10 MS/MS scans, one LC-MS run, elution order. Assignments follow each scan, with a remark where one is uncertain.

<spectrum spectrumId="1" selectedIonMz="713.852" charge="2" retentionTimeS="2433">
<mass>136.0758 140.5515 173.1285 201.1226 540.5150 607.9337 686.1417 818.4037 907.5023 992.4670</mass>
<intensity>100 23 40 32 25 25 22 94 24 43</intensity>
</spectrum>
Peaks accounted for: 136.0758 [immonium Y], 173.1285 [a2], 201.1226 [b2], 818.4037 [y8], 992.4670 [y10]
Proposed peptides:
- SLYASSPGGPYATR (60%)

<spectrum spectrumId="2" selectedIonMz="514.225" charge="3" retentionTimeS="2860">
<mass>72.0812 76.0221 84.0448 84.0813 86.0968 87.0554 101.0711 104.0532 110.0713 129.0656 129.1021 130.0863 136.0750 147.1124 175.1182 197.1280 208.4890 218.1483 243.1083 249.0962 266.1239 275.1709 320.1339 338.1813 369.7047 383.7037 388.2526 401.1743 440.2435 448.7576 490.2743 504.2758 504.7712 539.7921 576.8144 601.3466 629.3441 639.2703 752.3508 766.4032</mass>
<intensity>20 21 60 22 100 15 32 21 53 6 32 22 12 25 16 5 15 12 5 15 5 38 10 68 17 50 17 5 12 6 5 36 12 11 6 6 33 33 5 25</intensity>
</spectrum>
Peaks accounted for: 84.0448 [immonium E-H2O], 86.0968 [immonium L/I], 101.0711 [a1], 104.0532 [immonium M], 110.0713 [immonium H], 136.0750 [immonium Y], 175.1182 [y1], 249.0962 [b2-NH3], 266.1239 [b2], 338.1813 [y2], 639.2703 [y5], 752.3508 [y6]
Proposed peptides:
- QHAYSMALGEDYR (90%)
Modifications: none | Elemental formula: C66H97N19O22S | Monoisotopic mass: 1539.6776 Da

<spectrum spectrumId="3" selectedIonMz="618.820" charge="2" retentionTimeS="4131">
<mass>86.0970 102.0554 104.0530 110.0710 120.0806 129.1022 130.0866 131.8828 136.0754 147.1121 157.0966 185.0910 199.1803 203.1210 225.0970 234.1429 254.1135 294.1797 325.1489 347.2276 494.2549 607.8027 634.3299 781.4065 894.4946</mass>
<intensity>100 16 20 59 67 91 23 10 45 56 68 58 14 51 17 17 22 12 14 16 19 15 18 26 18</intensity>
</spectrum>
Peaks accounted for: 86.0970 [immonium L/I], 102.0554 [immonium E], 120.0806 [immonium F], 129.1022 [y1-H2O], 130.0866 [y1-NH3], 147.1121 [y1], 157.0966 [a2], 185.0910 [b2], 234.1429 [y2], 254.1135 [b3-H2O], 325.1489 [b4-H2O], 347.2276 [y3], 781.4065 [y7], 894.4946 [y8]
Proposed peptides:
- SPSALFSAELSK (90%)
Modifications: none | Elemental formula: C55H89N13O19 | Monoisotopic mass: 1235.6398 Da

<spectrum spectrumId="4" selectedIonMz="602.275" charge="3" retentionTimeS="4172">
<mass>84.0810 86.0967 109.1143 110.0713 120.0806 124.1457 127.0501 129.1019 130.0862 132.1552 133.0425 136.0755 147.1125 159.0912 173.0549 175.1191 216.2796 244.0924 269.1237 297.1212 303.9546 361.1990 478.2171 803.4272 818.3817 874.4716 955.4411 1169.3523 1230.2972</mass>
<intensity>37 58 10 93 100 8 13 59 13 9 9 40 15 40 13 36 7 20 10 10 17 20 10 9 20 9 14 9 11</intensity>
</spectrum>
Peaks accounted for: 86.0967 [immonium L/I], 110.0713 [immonium H], 133.0425 [immonium C(cam)], 136.0755 [immonium Y], 159.0912 [immonium W], 173.0549 [b2], 175.1191 [y1], 244.0924 [b3], 297.1212 [b4-H2O], 361.1990 [y2], 478.2171 [y8^2+], 818.3817 [y7], 955.4411 [y8]
Proposed peptides:
- GDAAVYC[+57.0215]LHEAAGEWR (90%)
Modifications: carbamidomethylation on C7 | Elemental formula: C78H113N23O25S | Monoisotopic mass: 1803.7999 Da

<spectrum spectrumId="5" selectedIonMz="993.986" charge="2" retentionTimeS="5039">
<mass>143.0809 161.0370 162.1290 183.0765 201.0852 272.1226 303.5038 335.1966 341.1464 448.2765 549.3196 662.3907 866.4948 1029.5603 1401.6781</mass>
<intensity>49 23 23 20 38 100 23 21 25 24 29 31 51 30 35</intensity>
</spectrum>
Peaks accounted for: 143.0809 [b2], 183.0765 [internal-AE-H2O], 201.0852 [internal-AE], 272.1226 [b3], 448.2765 [y4], 549.3196 [y5], 866.4948 [y8], 1029.5603 [y9], 1401.6781 [y12]
Proposed peptides:
- AAEASGVEDQYGFLTTSIK (90%)
Modifications: none | Elemental formula: C87H135N21O32 | Monoisotopic mass: 1985.9582 Da

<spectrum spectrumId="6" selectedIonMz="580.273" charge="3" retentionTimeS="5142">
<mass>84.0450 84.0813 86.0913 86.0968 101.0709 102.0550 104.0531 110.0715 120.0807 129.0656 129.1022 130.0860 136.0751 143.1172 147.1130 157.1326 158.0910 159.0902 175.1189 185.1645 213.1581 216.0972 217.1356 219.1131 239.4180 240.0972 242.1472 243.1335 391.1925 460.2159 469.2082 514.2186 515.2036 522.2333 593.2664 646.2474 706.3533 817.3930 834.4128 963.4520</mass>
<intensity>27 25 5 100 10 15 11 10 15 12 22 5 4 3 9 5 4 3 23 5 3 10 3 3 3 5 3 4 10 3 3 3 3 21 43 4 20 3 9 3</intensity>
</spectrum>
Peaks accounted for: 84.0450 [immonium E-H2O], 86.0968 [immonium L/I], 101.0709 [immonium Q], 102.0550 [immonium E], 104.0531 [immonium M], 158.0910 [y1-NH3], 175.1189 [y1], 216.0972 [b2], 242.1472 [internal-QI], 243.1335 [internal-LE], 391.1925 [y3], 514.2186 [b6-H2O], 515.2036 [b6-NH3], 522.2333 [y4], 593.2664 [y5], 646.2474 [b7-NH3], 706.3533 [y6], 817.3930 [y7-NH3], 834.4128 [y7], 963.4520 [y8]
Proposed peptides:
- TNTGSAMLEQIAMSER (99%)
Modifications: none | Elemental formula: C69H119N21O27S2 | Monoisotopic mass: 1737.8026 Da

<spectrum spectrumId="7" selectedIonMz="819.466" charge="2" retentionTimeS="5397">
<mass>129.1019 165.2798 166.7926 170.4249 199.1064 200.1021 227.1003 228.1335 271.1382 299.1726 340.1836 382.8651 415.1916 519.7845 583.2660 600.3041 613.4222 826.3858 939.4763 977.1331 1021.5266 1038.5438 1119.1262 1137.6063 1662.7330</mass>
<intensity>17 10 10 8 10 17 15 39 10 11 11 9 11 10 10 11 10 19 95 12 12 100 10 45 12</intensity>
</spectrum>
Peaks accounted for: 200.1021 [internal-QA], 227.1003 [b2-NH3], 228.1335 [internal-VQ], 271.1382 [internal-QAA], 299.1726 [internal-VQA], 340.1836 [b3-NH3], 519.7845 [b9^2+], 583.2660 [b5-NH3], 600.3041 [b5], 826.3858 [b7], 939.4763 [b8], 1021.5266 [b9-NH3], 1038.5438 [b9], 1137.6063 [b10]
Proposed peptides:
- KDIENPEIVVQAAVL (90%)
Modifications: none | Elemental formula: C73H124N18O24 | Monoisotopic mass: 1636.9036 Da

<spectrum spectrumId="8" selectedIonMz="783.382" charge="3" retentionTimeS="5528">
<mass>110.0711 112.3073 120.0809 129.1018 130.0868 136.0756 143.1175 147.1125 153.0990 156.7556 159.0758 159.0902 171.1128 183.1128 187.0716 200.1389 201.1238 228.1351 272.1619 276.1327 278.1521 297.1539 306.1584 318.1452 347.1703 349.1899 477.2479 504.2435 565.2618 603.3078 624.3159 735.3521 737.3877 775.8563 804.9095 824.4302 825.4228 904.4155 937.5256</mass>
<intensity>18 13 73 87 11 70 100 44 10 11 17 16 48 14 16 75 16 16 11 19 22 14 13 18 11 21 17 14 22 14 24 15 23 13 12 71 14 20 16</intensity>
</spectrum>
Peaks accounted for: 120.0809 [immonium F], 129.1018 [y1-H2O], 130.0868 [y1-NH3], 136.0756 [immonium Y], 143.1175 [a2], 147.1125 [y1], 159.0758 [internal-TG], 171.1128 [b2], 183.1128 [internal-VT-H2O], 187.0716 [internal-GE], 201.1238 [internal-VT], 272.1619 [b3], 276.1327 [internal-FQ], 278.1521 [y2], 347.1703 [internal-FQA], 349.1899 [y3], 477.2479 [y4], 624.3159 [y5], 824.4302 [y7], 937.5256 [y8]
Proposed peptides:
- AVTGYTDPYTGERISLFQAMK (90%)
Modifications: none | Elemental formula: C105H162N26O33S | Monoisotopic mass: 2347.1518 Da

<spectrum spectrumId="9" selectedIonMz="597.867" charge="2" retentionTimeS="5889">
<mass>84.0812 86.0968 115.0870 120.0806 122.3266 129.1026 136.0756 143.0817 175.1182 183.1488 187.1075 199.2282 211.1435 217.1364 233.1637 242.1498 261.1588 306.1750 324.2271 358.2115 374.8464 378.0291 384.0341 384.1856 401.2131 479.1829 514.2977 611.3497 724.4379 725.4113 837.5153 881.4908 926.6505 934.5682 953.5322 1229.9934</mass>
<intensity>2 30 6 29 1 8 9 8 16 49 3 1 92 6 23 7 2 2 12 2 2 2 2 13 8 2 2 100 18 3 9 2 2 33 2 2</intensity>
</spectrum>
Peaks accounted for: 86.0968 [immonium L/I], 120.0806 [immonium F], 175.1182 [y1], 183.1488 [internal-IP-CO], 211.1435 [internal-IP], 233.1637 [a2], 261.1588 [b2], 306.1750 [y5^2+], 324.2271 [internal-IPL], 358.2115 [b3], 384.1856 [y3-NH3], 401.2131 [y3], 514.2977 [y4], 611.3497 [y5], 724.4379 [y6], 837.5153 [y7], 934.5682 [y8]
Proposed peptides:
- FIPLIPLPER (99%)
Modifications: none | Elemental formula: C59H95N13O13 | Monoisotopic mass: 1193.7172 Da

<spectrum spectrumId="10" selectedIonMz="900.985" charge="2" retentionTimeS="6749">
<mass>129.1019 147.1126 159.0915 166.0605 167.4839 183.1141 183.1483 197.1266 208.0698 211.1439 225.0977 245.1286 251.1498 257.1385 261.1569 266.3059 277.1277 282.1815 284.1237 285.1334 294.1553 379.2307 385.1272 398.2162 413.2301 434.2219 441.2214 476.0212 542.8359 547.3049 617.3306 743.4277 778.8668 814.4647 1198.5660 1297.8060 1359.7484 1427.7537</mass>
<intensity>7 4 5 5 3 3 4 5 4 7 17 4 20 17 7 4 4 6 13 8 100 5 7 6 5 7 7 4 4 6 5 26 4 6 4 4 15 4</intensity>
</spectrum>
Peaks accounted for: 129.1019 [y1-H2O], 147.1126 [y1], 251.1498 [b2], 398.2162 [b3], 434.2219 [y4], 743.4277 [y7]
Proposed peptides:
- IHFPLVTYSPIVSAEK (90%)
Modifications: none | Elemental formula: C86H133N19O23 | Monoisotopic mass: 1799.9822 Da

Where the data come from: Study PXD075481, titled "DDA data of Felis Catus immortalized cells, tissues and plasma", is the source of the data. Material from Felis catus was analysed. Sample details: material: brain tissue; health: healthy. Protein cleavage by trypsin. Data were collected with HCD fragmentation on Q Exactive HF.